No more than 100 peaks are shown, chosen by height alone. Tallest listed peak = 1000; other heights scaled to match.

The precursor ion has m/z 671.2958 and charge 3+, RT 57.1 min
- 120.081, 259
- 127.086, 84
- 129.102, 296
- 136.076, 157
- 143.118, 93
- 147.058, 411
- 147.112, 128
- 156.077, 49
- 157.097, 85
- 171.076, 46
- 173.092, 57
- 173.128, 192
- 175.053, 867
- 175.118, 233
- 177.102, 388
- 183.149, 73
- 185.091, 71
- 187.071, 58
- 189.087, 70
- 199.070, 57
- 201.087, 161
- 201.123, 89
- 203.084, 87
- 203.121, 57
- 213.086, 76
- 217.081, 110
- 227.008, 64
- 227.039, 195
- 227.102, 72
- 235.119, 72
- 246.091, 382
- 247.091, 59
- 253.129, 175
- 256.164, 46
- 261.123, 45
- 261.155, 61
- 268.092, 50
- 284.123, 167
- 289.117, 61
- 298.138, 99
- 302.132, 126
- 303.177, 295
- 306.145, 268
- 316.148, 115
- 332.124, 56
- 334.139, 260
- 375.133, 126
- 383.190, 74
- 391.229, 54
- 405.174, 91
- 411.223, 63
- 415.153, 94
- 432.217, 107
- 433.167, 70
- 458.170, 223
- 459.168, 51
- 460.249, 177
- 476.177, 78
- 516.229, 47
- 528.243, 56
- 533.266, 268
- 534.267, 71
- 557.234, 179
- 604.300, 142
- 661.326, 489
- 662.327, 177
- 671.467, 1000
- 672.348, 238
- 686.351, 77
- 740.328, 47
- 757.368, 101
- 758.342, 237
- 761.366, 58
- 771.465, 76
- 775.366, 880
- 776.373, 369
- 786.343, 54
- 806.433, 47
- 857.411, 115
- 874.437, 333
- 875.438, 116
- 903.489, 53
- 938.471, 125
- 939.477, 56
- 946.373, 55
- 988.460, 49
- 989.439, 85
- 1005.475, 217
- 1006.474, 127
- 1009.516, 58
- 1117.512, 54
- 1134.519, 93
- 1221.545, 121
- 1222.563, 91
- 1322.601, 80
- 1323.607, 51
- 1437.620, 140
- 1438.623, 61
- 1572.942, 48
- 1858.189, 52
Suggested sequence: [+43.0058]-MAETVDTSEMVNGATEQR (90%)
Modifications: carbamylation on the N-terminus | Chemical formula: C78H130N24O34S2 | Theoretical neutral mass: 2010.8623 Da | Error: +1.6 ppm | Share of listed intensity explained: 56% | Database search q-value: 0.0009 | Species: Homo sapiens | Neutral mass: 2010.866 Da | Residues whose order the peaks leave open: none
Peak assignments:
- 175.118: y1
- 303.177: y2
- 432.217: y3
- 533.266: y4
- 604.300: y5
- 661.326: y6
- 775.366: y7
- 874.437: y8
- 1005.475: y9
- 1134.519: y10
- 1221.545: y11
- 1322.601: y12
- 1437.620: y13
- 175.053: b1
- 246.091: b2
- 375.133: b3
- 476.177: b4
- 758.342: y7-NH3
- 857.411: y8-NH3
- 988.460: y9-NH3
- 458.170: b4-H2O
- 557.234: b5-H2O
- 147.058: a1
- 171.076: TS-H2O internal
- 173.092: AT internal
- 173.128: TV-CO internal
- 189.087: TS internal
- 199.070: DT-H2O internal
- 201.087: AE internal
- 201.123: TV internal
- 217.081: DT internal
- 284.123: AET-H2O internal
- 298.138: TVD-H2O internal
- 302.132: AET internal
- 316.148: TVD internal
- 459.168: b4-H2O isotope
- 534.267: y4 isotope
- 662.327: y6 isotope
- 776.373: y7 isotope
- 875.438: y8 isotope
- 1006.474: y9 isotope
- 1323.607: y12 isotope
- 1438.623: y13 isotope

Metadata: The origin of the sample is Homo sapiens. Sample details: strain: HepG2-NTCP-K7; material: cell extract; time: 5 min; extract: streptavidin bead pull-down, urea elution. Digested with trypsin. Tandem mass spectra were obtained on Orbitrap Exploris 480 by means of HCD fragmentation.